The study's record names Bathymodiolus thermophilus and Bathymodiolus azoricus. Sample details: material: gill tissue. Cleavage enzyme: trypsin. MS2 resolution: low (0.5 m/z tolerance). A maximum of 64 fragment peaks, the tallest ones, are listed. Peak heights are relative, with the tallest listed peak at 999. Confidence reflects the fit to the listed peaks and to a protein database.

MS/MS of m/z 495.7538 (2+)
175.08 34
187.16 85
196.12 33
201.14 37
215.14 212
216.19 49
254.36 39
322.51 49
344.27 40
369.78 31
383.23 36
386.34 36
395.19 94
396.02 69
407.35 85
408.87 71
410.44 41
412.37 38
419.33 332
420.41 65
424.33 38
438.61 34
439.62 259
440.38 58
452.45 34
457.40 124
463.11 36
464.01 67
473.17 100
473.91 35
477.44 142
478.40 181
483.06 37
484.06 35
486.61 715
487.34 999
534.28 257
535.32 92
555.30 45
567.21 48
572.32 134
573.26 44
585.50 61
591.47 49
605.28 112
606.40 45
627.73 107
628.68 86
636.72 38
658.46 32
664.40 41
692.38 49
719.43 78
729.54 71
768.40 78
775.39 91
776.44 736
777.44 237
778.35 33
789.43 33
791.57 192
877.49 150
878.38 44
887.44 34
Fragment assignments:
y1	175.08
y3	419.33
y4	534.28
y5	605.28
y6	719.43
y7	776.44
y8	877.49
y8^2+	439.62
b2	215.14
b4	386.34
b5	457.40
b6	572.32
b6-NH3	555.30
a2	187.16
precursor-H2O^2+	486.61
y3 iso1	420.41
y4 iso1	535.32
b6 iso1	573.26
y5 iso1	606.40
y7 iso1	777.44
y8 iso1	878.38
Possible peptides: {"ITGNADPFR": "firm"}
Mods: none | Bonds covered: 7 of 8 | Observed mass: 989.493 Da